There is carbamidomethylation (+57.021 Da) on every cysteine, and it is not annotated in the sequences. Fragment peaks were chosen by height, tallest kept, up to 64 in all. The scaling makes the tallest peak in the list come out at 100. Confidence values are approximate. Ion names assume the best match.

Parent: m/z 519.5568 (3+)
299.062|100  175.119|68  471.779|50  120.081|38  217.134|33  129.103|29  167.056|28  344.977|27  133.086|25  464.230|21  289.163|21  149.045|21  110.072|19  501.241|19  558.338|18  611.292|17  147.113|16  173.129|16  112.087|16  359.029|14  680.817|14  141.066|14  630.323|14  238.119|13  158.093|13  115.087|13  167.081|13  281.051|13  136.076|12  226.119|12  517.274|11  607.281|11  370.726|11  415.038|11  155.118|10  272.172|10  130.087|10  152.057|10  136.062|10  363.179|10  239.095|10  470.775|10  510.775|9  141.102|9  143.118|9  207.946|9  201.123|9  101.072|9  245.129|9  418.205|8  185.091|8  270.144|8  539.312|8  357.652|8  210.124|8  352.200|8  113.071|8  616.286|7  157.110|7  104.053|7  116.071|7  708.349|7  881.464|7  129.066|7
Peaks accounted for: y1 = 175.12 | imm F = 120.08 | y4 = 464.23 | y5 = 611.29 | imm R-NH3 = 112.09 | b2-H3PO4 = 141.07 | b3-H3PO4 = 238.12 | y1-NH3 = 158.09 | y3 = 363.18 | imm Q = 101.07 | y1-H2O = 157.11 | imm M = 104.05 | y6 = 708.35
Leading candidate: GT[Phospho]PPQSSGGPFTGMR
ID confidence: 65%
Other possibilities: GTPPQSS[Phospho]GGPFTGMR (prob. 20%); GTPPQS[Phospho]SGGPFTGMR (prob. 15%)
Protein's organism: Neurospora crassa

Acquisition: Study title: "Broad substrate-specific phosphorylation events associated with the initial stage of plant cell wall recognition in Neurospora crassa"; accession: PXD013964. The sample comes from Neurospora crassa. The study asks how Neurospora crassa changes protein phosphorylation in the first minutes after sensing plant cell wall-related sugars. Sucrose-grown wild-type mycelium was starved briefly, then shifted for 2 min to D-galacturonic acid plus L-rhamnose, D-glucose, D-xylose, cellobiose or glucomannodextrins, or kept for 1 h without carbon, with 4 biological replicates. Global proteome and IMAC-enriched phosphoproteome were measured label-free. Conditions of this sample: strain: FGSC 2489; genotype: wild type; medium: Vogel's salts, pre-grown on 2% sucrose; treatment: glucomannodextrins; dose: 2 mM; time: 2 minute; extract: IMAC phosphopeptide enrichment. Protease used: trypsin. Recorded on Q Exactive.